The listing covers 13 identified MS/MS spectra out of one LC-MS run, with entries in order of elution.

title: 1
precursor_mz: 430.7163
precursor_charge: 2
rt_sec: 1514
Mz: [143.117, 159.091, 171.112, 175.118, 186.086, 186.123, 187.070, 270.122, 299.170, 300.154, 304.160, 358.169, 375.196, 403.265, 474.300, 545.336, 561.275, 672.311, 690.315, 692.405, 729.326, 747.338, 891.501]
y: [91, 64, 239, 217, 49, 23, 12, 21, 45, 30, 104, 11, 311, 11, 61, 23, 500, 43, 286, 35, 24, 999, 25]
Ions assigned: 175.118 [y1]; 304.160 [y2]; 375.196 [y3]; 561.275 [y4]; 690.315 [y5]; 747.338 [y6]; 171.112 [b2]; 300.154 [b3]; 358.169 [y3-NH3]; 672.311 [y5-H2O]; 729.326 [y6-H2O]; 143.117 [a2]; 187.070 [int. GE]; 159.091 [imm. W]
Candidates, best first:
  LGEWAER (99%)
Formula: C38H57N11O12
Matched intensity: 91%
Bonds covered: 6 of 6
Order taken from the database: none

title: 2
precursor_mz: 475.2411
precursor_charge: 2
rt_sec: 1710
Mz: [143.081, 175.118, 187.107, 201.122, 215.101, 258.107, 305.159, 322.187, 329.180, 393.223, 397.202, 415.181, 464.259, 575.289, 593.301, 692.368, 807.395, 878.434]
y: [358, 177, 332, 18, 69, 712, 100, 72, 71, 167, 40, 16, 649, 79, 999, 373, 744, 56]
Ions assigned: 175.118 [y1]; 322.187 [y2]; 393.223 [y3]; 464.259 [y4]; 593.301 [y5]; 692.368 [y6]; 807.395 [y7]; 878.434 [y8]; 143.081 [b2]; 258.107 [b3]; 305.159 [y2-NH3]; 575.289 [y5-H2O]; 187.107 [int. DV-CO]; 215.101 [int. DV]; 415.181 [int. ADVE]
Candidates, best first:
  AADVEAAFR (99%)
Formula: C41H64N12O14
Matched intensity: 97%
Bonds covered: 8 of 8
Order taken from the database: none

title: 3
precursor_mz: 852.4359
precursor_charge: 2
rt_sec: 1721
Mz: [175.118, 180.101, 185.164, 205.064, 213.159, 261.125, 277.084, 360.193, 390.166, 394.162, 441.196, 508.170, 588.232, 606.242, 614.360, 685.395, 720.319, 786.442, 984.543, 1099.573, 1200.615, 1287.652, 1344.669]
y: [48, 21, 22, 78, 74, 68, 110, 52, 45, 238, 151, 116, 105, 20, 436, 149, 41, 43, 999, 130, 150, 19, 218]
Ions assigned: 175.118 [y1]; 614.360 [y6]; 685.395 [y7]; 786.442 [y8]; 984.543 [y10]; 1099.573 [y11]; 1200.615 [y12]; 1287.652 [y13]; 1344.669 [y14]; 213.159 [b2]; 360.193 [b3]; 720.319 [b7]; 185.164 [a2]; 205.064 [int. M[+15.9949]G]; 261.125 [int. LM[+15.9949]]
Candidates, best first:
  VLM[+15.9949]GSTDPTTAPAGTIR (99%)
Formula: C71H122N20O26S
Matched intensity: 76%
Bonds covered: 10 of 16
Order taken from the database: V1-L2, P8-T9, P12-I16

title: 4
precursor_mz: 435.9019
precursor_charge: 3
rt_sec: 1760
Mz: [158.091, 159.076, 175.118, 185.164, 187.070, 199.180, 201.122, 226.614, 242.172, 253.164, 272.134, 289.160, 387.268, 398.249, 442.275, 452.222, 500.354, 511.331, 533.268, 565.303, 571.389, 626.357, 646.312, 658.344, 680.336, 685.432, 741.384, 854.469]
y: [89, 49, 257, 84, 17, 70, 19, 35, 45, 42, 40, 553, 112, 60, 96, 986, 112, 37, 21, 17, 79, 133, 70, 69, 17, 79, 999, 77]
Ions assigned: 175.118 [y1]; 289.160 [y3]; 452.222 [y4]; 226.614 [y4^2]; 565.303 [y5]; 680.336 [y6]; 398.249 [b3]; 511.331 [b4]; 626.357 [b5]; 741.384 [b6]; 854.469 [b7]; 158.091 [y1-NH3]; 272.134 [y3-NH3]; 253.164 [b2-NH3]
Candidates, best first:
  LRQIDDIYGGR (99%)
Formula: C56H92N18O18
Matched intensity: 78%
Bonds covered: 7 of 10
Order taken from the database: L1-Q3

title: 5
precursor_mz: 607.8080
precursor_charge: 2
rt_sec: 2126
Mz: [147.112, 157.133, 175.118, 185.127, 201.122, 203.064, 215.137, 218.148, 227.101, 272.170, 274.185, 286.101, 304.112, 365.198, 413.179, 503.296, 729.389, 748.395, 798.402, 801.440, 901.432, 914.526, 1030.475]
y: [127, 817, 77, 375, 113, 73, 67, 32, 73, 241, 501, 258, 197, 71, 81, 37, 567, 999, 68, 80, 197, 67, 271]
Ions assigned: 147.112 [y1]; 218.148 [y2]; 503.296 [y4]; 729.389 [y6]; 365.198 [y6^2]; 901.432 [y8]; 1030.475 [y9]; 185.127 [b2]; 201.122 [y2-NH3]; 157.133 [a2]; 227.101 [int. PE]; 413.179 [int. PEW]
Candidates, best first:
  ALEGDPEWVAK (99%)
Formula: C55H83N13O18
Matched intensity: 51%
Bonds covered: 6 of 10
Order taken from the database: A1-L2, G4-D5, P6-E7, W8-V9

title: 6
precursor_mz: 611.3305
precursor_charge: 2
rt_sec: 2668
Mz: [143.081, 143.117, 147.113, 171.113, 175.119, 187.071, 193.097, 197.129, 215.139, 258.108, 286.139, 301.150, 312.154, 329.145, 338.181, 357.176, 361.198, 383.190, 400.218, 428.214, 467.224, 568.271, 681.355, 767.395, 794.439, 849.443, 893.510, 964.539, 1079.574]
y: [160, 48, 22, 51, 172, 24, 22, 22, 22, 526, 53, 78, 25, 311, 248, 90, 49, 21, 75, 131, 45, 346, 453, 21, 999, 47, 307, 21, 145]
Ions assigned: 175.119 [y1]; 338.181 [y2]; 467.224 [y3]; 568.271 [y4]; 681.355 [y5]; 794.439 [y6]; 893.510 [y7]; 964.539 [y8]; 1079.574 [y9]; 143.081 [b2]; 258.108 [b3]; 329.145 [b4]; 428.214 [b5]; 301.150 [a4]; 400.218 [a5]; 143.117 [int. AV-CO]; 171.113 [int. AV]; 187.071 [int. AD]; 197.129 [int. LT-H2O]; 215.139 [int. LT]; 286.139 [int. DAV]; 357.176 [int. ADAV]
Candidates, best first:
  AADAVLLTEYR (99%)
Formula: C54H88N14O18
Matched intensity: 95%
Bonds covered: 9 of 10
Order taken from the database: none

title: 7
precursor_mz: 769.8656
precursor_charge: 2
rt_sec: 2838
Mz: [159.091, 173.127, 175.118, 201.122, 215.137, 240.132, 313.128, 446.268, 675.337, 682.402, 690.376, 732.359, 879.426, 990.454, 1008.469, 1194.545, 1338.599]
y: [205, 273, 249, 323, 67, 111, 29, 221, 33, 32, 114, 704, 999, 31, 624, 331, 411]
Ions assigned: 175.118 [y1]; 446.268 [y4]; 675.337 [y6]; 732.359 [y7]; 879.426 [y8]; 1008.469 [y9]; 1194.545 [y10]; 1338.599 [y12]; 201.122 [b2]; 990.454 [y9-H2O]; 240.132 [b3-H2O]; 173.127 [a2]; 159.091 [imm. W]
Candidates, best first:
  VTGSWEFGNDSALR (99%)
Formula: C67H99N19O23
Matched intensity: 95%
Bonds covered: 8 of 13
Order taken from the database: V1-T2, G3-S4, N9-D10, S11-L13

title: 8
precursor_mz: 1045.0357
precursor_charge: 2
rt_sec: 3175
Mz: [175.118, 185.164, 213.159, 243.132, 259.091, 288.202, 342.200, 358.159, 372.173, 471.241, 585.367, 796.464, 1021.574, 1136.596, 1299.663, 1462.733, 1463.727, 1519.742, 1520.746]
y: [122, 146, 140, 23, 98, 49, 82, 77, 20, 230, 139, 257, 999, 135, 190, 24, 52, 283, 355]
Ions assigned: 175.118 [y1]; 288.202 [y2]; 585.367 [y5]; 796.464 [y7]; 1021.574 [y9]; 1136.596 [y10]; 1299.663 [y11]; 1462.733 [y12]; 1519.742 [y13]; 213.159 [b2]; 342.200 [b3]; 471.241 [b4]; 185.164 [a2]; 243.132 [int. IE]; 259.091 [int. EE]; 358.159 [int. EEV]; 372.173 [int. IEE]; 1520.746 [y13 isotope]
Candidates, best first:
  VIEEVGYYDPQPNPSIIR (99%)
Formula: C95H145N23O30
Matched intensity: 98%
Bonds covered: 12 of 17
Order taken from the database: V1-I2, P10-Q11, P12-N13, P14-I16

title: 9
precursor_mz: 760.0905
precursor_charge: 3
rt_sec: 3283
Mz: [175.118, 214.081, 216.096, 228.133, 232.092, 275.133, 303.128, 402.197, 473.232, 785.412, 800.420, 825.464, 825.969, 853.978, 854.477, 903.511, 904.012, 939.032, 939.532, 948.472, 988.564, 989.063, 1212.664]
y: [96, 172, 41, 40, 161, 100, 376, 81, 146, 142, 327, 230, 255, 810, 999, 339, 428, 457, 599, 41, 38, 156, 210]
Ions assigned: 175.118 [y1]; 800.420 [y7]; 1212.664 [y11]; 825.464 [y15^2]; 853.978 [y16^2]; 903.511 [y17^2]; 939.032 [y18^2]; 988.564 [y19^2]; 232.092 [b3]; 303.128 [b4]; 402.197 [b5]; 473.232 [b6]; 214.081 [b3-H2O]; 275.133 [a4]; 216.096 [int. SGA]; 228.133 [int. LN]; 825.969 [y15^2 isotope]; 854.477 [y16^2 isotope]; 904.012 [y17^2 isotope]; 939.532 [y18^2 isotope]
Candidates, best first:
  SSGAVAVGPVLQGLNKPVNDLSR (90%)
Formula: C98H168N30O32
Matched intensity: 95%
Bonds covered: 9 of 22
Order taken from the database: S1-G3, P9-Q12, G13-K16, P17-S22

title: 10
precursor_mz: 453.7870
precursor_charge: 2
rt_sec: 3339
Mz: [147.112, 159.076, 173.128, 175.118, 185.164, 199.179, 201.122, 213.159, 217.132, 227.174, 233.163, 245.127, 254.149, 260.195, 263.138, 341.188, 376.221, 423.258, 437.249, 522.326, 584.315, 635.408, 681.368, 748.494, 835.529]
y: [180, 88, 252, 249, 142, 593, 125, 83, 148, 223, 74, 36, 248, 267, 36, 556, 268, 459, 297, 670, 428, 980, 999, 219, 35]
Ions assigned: 147.112 [y1]; 260.195 [y2]; 423.258 [y3]; 522.326 [y4]; 635.408 [y5]; 748.494 [y6]; 835.529 [y7]; 159.076 [b2]; 254.149 [b3-H2O]; 173.128 [int. SI-CO]; 185.164 [int. LV-CO]; 199.179 [int. IL-CO]; 201.122 [int. SI]; 213.159 [int. LV]; 227.174 [int. IL]; 263.138 [int. VY]; 376.221 [int. LVY]
Candidates, best first:
  ASILVYLK (99%)
Formula: C44H75N9O11
Matched intensity: 64%
Bonds covered: 7 of 7
Order taken from the database: none

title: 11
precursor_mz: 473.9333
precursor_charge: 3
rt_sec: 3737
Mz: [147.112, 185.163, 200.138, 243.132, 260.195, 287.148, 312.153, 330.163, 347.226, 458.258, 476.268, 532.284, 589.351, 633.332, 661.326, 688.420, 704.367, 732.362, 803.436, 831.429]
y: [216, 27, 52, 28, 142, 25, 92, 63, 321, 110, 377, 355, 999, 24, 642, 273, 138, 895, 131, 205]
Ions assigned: 147.112 [y1]; 260.195 [y2]; 347.226 [y3]; 476.268 [y4]; 589.351 [y5]; 688.420 [y6]; 532.284 [b4]; 661.326 [b5]; 732.362 [b6]; 831.429 [b7]; 458.258 [y4-H2O]; 287.148 [b2-NH3]; 633.332 [a5]; 704.367 [a6]; 803.436 [a7]; 243.132 [int. LE]; 312.153 [int. LES-H2O]; 330.163 [int. LES]
Candidates, best first:
  FRLDEAVLESLK (99%)
Formula: C64H106N16O20
Matched intensity: 98%
Bonds covered: 8 of 11
Order taken from the database: F1-D4

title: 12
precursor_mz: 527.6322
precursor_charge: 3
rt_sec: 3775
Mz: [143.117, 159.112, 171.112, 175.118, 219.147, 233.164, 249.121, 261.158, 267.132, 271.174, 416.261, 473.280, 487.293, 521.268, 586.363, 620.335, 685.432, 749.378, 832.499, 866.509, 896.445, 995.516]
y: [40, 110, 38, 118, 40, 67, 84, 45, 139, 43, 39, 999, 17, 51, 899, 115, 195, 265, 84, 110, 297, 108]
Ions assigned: 175.118 [y1]; 416.261 [y3]; 473.280 [y4]; 586.363 [y5]; 685.432 [y6]; 832.499 [y7]; 521.268 [b5]; 620.335 [b6]; 749.378 [b7]; 896.445 [b8]; 995.516 [b9]; 271.174 [y2-NH3]; 143.117 [int. LG-CO]; 171.112 [int. LG]
Candidates, best first:
  KAGTYVEFVLGQIR (99%)
Formula: C73H117N19O20
Matched intensity: 84%
Bonds covered: 8 of 13
Order taken from the database: K1-Y5, Q12-I13

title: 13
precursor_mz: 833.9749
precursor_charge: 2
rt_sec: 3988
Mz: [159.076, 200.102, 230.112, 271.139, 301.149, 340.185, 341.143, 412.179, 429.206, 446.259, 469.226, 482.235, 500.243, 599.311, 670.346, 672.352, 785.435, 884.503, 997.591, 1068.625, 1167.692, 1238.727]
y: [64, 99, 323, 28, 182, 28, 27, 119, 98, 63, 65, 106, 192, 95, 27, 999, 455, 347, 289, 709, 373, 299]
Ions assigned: 446.259 [y4]; 672.352 [y6]; 785.435 [y7]; 884.503 [y8]; 997.591 [y9]; 1068.625 [y10]; 1167.692 [y11]; 1238.727 [y12]; 159.076 [b2]; 230.112 [b3]; 301.149 [b4]; 429.206 [b5]; 500.243 [b6]; 599.311 [b7]; 670.346 [b8]; 412.179 [b5-NH3]; 482.235 [b6-H2O]; 200.102 [int. AQ]; 271.139 [int. AAQ]; 340.185 [int. LPE]; 469.226 [int. PELE]
Candidates, best first:
  TGAAQAVALVLPELEGK (99%)
Formula: C74H127N19O24
Matched intensity: 99%
Bonds covered: 11 of 16
Order taken from the database: T1-G2, P12-E13, L14-K17

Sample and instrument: Protein cleavage by trypsin. The measurements were made on Q Exactive.